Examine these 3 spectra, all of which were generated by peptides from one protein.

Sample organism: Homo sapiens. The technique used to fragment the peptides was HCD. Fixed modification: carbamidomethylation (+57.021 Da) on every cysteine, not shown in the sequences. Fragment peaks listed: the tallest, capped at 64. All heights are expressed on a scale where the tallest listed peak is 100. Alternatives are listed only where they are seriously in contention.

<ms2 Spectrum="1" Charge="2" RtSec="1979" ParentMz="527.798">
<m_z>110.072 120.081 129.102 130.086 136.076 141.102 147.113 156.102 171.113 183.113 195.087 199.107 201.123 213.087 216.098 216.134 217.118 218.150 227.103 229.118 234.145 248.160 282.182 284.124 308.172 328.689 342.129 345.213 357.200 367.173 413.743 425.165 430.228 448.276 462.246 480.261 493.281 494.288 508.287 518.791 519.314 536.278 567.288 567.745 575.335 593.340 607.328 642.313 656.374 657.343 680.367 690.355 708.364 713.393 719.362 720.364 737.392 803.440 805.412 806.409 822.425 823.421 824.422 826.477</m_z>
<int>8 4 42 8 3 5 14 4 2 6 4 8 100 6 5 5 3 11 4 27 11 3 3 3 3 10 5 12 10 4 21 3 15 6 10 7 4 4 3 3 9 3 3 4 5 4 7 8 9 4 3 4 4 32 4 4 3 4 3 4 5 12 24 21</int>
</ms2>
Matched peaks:
| m/z | ion |
|---|---|
| 110.072 | imm. H |
| 129.102 | y1-H2O |
| 130.086 | y1-NH3 |
| 147.113 | y1 |
| 171.113 | int LG |
| 195.087 | int GH |
| 201.123 | a2 |
| 216.134 | y2-H2O |
| 217.118 | y2-NH3 |
| 229.118 | b2 |
| 234.145 | y2 |
| 308.172 | int LGH |
| 328.689 | y6^2 |
| 357.200 | y7^2 |
| 367.173 | int GHAT |
| 413.743 | y8^2 |
| 448.276 | y4 |
| 508.287 | a5 |
| 518.791 | p-H2O^2 |
| 519.314 | y5 |
| 536.278 | b5 |
| 656.374 | y6 |
| 680.367 | a7 |
| 690.355 | b7-H2O |
| 708.364 | b7 |
| 713.393 | y7 |
| 803.440 | b8-H2O |
| 826.477 | y8 |
Ranking:
- DILGHATISK - 99%

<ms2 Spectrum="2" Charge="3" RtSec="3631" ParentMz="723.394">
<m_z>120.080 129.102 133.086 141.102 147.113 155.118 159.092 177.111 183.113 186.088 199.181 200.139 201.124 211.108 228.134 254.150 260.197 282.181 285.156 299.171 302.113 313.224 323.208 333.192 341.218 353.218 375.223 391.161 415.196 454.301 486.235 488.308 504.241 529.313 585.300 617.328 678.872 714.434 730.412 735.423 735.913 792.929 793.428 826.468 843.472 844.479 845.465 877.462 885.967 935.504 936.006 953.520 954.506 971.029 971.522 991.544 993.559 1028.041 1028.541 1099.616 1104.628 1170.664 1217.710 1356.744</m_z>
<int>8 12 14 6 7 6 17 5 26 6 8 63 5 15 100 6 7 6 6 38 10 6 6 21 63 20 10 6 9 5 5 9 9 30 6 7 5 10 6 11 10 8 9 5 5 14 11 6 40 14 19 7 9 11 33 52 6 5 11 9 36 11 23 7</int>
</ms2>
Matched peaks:
| m/z | ion |
|---|---|
| 129.102 | y1-H2O |
| 147.113 | y1 |
| 159.092 | imm. W |
| 186.088 | int NA |
| 200.139 | a2 |
| 211.108 | b2-NH3 |
| 228.134 | b2 |
| 285.156 | int NAV |
| 299.171 | b3 |
| 302.113 | int WD |
| 333.192 | y2 |
| 415.196 | int WDL |
| 486.235 | int DLWA |
| 529.313 | y4 |
| 678.872 | y11^2 |
| 714.434 | y6 |
| 735.423 | y12^2 |
| 792.929 | y13^2 |
| 793.428 | y13^2+i |
| 843.472 | y7 |
| 877.462 | y14-NH3^2 |
| 885.967 | y14^2 |
| 935.504 | y15^2 |
| 936.006 | y15^2+i |
| 953.520 | y8-H2O |
| 954.506 | y8-NH3 |
| 971.029 | y16^2 |
| 971.522 | y8 |
| 1028.041 | y17^2 |
| 1028.541 | y17^2+i |
| 1099.616 | y9 |
| 1170.664 | y10 |
| 1356.744 | y11 |
Ranking:
- LNAVWDLWAKQEGKPVWK - 99%

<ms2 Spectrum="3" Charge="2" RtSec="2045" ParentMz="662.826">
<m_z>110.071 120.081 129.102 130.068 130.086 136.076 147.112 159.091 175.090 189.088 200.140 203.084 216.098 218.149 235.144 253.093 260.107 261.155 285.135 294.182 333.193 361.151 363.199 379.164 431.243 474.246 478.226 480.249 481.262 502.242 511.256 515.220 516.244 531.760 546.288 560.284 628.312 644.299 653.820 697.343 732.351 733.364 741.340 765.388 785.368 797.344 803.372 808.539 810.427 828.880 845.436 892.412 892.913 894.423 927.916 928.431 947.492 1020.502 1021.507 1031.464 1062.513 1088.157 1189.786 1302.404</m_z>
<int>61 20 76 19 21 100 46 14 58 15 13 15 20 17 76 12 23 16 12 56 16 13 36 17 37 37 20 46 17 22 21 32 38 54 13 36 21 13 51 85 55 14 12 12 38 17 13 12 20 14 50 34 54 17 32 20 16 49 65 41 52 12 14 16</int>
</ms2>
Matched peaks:
| m/z | ion |
|---|---|
| 110.071 | imm. H |
| 120.081 | imm. F |
| 129.102 | y1-H2O |
| 130.086 | y1-NH3 |
| 136.076 | imm. Y |
| 147.112 | y1 |
| 235.144 | a2 |
| 253.093 | int DH |
| 285.135 | int HF |
| 294.182 | y2 |
| 431.243 | y3 |
| 474.246 | y7^2 |
| 515.220 | b4 |
| 516.244 | b8^2 |
| 531.760 | y8^2 |
| 560.284 | y4 |
| 628.312 | b5 |
| 653.820 | p-H2O^2 |
| 697.343 | y5 |
| 810.427 | y6 |
| 894.423 | b7 |
| 947.492 | y7 |
| 1031.464 | b8 |
| 1062.513 | y8 |
Ranking:
- YVDHLHEHFK - 99%

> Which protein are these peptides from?
Mitochondrial enolase superfamily member 1 (ENOSF1, Q7L5Y1).

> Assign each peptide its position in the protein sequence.
LNAVWDLWAKQEGKPVWK (119-136), DILGHATISK (283-292), YVDHLHEHFK (387-396).

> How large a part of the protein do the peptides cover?
38 of its 443 residues (9%).